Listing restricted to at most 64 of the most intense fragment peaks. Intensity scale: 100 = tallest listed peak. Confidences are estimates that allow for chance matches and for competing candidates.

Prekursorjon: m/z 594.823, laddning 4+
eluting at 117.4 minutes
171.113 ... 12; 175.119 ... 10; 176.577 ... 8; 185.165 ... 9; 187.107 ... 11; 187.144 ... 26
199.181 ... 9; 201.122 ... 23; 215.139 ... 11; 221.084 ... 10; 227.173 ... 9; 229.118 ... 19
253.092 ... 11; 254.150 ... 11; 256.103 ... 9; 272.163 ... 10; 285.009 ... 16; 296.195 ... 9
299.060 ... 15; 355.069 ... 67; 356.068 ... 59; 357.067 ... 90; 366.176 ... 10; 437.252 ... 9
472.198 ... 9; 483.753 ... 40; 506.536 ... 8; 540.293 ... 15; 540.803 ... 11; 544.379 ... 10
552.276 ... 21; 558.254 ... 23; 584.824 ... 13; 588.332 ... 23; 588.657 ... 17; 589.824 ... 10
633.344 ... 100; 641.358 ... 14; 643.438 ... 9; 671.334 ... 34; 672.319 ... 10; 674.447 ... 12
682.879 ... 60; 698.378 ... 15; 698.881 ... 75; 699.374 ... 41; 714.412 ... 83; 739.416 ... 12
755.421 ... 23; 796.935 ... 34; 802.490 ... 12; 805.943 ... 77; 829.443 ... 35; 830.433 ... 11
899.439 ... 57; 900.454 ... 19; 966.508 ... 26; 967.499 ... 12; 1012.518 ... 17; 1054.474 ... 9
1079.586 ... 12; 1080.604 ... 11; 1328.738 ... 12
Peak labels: {"y1": 175.119, "LHD internal": 366.176, "SVLH internal": 437.252, "y8(2+)": 483.753, "y9(2+)": 540.293, "b5": 558.254, "y10(2+)": 589.824, "y11(2+)": 633.344, "b6": 671.334, "y12(2+)": 682.879, "y6": 714.412, "y13(2+)": 739.416, "y14(2+)": 796.935, "y7": 829.443, "b8": 899.439, "y8": 966.508, "b9": 1012.518, "y9": 1079.586}
Peptide candidates:
1. AKDQDILDLVSVLHDPETVLR [very high]
Mods: none
Formula: C104H174N28O35
Explained intensity: 39%

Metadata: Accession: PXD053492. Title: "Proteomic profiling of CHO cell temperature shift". Species: Cricetulus griseus. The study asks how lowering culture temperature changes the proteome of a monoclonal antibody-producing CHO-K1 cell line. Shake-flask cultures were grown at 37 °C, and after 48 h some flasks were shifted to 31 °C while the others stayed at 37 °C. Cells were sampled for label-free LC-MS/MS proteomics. Recorded for this sample: strain: CHO-K1 (monoclonal antibody producing); material: cells; medium: SFM-II; treatment: temperature shift to 31 °C. Protease for the digest: trypsin. Instrument used: Orbitrap Eclipse. Fragmentation used: HCD.